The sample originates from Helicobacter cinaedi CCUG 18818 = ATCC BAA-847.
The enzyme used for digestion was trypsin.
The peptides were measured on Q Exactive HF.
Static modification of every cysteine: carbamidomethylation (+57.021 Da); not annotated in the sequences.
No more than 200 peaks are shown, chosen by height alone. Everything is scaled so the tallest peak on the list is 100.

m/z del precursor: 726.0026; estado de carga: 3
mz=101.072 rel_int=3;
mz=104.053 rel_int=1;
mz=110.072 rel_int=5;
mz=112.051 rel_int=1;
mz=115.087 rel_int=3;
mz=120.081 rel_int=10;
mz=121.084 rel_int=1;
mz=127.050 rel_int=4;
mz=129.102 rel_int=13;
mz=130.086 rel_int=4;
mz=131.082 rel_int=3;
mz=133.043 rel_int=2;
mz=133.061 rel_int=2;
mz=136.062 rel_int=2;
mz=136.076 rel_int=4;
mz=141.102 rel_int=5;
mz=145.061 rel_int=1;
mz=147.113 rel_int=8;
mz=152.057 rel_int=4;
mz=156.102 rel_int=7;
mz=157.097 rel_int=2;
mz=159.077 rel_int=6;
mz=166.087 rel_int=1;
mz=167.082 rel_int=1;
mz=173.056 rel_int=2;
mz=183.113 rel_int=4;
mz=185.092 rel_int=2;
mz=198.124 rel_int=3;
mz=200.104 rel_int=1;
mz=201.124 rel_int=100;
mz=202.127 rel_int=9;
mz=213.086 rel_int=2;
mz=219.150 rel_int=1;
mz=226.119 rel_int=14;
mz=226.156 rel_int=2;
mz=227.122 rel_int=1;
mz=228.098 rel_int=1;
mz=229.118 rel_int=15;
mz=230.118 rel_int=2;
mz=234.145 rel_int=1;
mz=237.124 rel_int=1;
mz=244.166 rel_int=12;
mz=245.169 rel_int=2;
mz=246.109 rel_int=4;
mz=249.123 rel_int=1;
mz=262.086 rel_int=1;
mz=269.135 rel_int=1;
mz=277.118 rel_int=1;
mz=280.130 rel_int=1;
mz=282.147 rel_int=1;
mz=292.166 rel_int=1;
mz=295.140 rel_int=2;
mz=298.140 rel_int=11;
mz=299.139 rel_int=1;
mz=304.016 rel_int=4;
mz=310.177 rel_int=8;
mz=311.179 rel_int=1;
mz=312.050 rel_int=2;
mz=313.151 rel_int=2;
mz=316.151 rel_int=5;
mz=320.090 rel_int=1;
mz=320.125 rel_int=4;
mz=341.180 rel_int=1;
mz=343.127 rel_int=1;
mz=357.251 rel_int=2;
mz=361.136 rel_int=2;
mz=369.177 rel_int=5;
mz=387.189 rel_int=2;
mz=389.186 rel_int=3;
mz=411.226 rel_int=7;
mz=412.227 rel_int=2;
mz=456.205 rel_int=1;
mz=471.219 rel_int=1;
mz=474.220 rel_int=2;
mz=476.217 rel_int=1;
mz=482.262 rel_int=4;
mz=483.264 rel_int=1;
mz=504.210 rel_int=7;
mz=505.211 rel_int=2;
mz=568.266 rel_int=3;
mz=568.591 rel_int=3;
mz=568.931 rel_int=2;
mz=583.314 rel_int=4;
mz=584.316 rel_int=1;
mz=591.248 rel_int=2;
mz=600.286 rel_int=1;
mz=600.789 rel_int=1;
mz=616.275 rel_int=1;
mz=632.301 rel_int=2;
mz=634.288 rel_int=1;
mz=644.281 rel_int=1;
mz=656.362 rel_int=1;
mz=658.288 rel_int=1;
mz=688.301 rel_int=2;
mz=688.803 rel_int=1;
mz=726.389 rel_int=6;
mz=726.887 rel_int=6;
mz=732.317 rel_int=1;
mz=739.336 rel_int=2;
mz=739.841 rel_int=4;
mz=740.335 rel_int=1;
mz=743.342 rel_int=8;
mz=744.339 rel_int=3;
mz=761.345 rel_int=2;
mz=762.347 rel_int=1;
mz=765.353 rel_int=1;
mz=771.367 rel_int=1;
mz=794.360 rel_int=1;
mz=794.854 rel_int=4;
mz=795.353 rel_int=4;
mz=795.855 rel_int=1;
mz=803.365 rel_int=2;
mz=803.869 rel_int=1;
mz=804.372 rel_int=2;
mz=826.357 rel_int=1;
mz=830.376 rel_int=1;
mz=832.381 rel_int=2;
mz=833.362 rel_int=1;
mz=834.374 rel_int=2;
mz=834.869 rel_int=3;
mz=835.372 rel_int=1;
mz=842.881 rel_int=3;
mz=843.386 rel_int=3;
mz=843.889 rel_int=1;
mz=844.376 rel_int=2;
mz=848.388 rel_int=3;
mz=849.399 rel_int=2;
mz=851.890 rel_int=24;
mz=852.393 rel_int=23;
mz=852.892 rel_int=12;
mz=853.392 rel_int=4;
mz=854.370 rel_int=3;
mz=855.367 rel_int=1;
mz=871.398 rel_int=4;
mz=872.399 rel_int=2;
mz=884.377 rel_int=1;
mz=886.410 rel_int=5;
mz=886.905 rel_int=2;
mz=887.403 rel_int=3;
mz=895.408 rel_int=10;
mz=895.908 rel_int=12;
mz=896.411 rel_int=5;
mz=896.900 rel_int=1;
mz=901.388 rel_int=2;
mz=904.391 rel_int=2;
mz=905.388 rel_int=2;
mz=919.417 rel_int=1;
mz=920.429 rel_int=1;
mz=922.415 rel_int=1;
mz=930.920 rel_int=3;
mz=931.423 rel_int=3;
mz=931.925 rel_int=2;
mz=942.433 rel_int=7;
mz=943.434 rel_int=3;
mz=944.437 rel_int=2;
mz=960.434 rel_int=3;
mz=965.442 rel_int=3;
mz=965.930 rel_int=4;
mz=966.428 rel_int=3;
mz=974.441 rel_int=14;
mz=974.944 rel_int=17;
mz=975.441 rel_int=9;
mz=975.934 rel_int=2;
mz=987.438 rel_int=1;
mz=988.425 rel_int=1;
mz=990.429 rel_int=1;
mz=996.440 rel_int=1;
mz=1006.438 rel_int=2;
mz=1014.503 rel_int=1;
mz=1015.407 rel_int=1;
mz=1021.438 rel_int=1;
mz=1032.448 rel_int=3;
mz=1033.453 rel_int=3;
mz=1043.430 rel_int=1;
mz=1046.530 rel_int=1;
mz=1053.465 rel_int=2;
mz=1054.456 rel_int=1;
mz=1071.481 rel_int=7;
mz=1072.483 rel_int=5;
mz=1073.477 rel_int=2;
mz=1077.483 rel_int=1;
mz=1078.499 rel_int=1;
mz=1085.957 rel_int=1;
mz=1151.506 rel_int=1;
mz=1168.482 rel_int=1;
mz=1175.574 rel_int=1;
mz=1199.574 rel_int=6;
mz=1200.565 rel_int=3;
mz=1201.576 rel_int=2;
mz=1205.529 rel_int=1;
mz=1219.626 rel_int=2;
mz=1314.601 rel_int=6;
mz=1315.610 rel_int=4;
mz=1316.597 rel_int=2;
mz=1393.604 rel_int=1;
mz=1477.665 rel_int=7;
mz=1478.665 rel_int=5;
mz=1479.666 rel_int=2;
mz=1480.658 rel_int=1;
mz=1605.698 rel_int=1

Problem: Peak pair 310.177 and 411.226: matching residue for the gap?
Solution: It works out to 101.049, which fits threonine (T) (residue mass 101.048).

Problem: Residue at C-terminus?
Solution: Lysine, written K.

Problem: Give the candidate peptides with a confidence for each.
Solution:
  DISASPQYDKEAQCTATYK - 0.99

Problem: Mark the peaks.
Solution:
147.11 → y1
310.18 → y2
411.23 → y3
482.26 → y4
583.31 → y5
743.34 → y6
871.40 → y7
942.43 → y8
1071.48 → y9
1199.57 → y10
600.29 → y10^2
1314.60 → y11
1477.67 → y12
739.34 → y12^2
803.37 → y13^2
851.89 → y14^2
895.41 → y15^2
930.92 → y16^2
974.44 → y17^2
229.12 → b2
316.15 → b3
387.19 → b4
474.22 → b5
129.10 → y1-18
130.09 → y1-17
292.17 → y2-18
854.37 → y7-17
1053.47 → y9-18
794.36 → y13-18^2
794.85 → y13-17^2
842.88 → y14-18^2
843.39 → y14-17^2
886.41 → y15-18^2
922.42 → y16-17^2
965.44 → y17-18^2
965.93 → y17-17^2
298.14 → b3-18
369.18 → b4-18
456.21 → b5-18
1006.44 → b18-18^2
201.12 → a2
131.08 → int SA-28
157.10 → int SP-28
159.08 → int SA
167.08 → int SP-18
185.09 → int SP
198.12 → int PQ-28
200.10 → int AQ
226.12 → int PQ
228.10 → int SAS-18
246.11 → int SAS
262.09 → int CT
295.14 → int SPQ-18
313.15 → int SPQ
389.19 → int PQY
476.22 → int SPQY
504.21 → int PQYD
632.30 → int PQYDK
761.35 → int PQYDKE
101.07 → immonium Q
133.04 → immonium C(cam)
136.08 → immonium Y
202.13 → a2 isotope
227.12 → int PQ isotope
311.18 → y2 isotope
412.23 → y3 isotope
483.26 → y4 isotope
505.21 → int PQYD isotope
584.32 → y5 isotope
600.79 → y10^2 isotope
739.84 → y12^2 isotope
744.34 → y6 isotope
762.35 → int PQYDKE isotope
795.35 → y13-17^2 isotope
795.86 → y13-17^2 2nd isotope
803.87 → y13^2 isotope
804.37 → y13^2 2nd isotope
843.89 → y14-17^2 isotope
852.39 → y14^2 isotope
852.89 → y14^2 2nd isotope
853.39 → y14^2 3rd isotope
855.37 → y7-17 isotope
872.40 → y7 isotope
886.91 → y15-18^2 isotope
887.40 → y15-18^2 2nd isotope
895.91 → y15^2 isotope
896.41 → y15^2 2nd isotope
931.42 → y16^2 isotope
931.93 → y16^2 2nd isotope
943.43 → y8 isotope
944.44 → y8 2nd isotope
966.43 → y17-17^2 isotope
974.94 → y17^2 isotope
975.44 → y17^2 2nd isotope
975.93 → y17^2 3rd isotope
1072.48 → y9 isotope
1073.48 → y9 2nd isotope
1315.61 → y11 isotope
1478.67 → y12 isotope
1479.67 → y12 2nd isotope
1480.66 → y12 3rd isotope

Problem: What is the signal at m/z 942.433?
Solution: m/z 942.433 is due to y8, that is, the last 8 residues (AQCTATYK), charge 1+.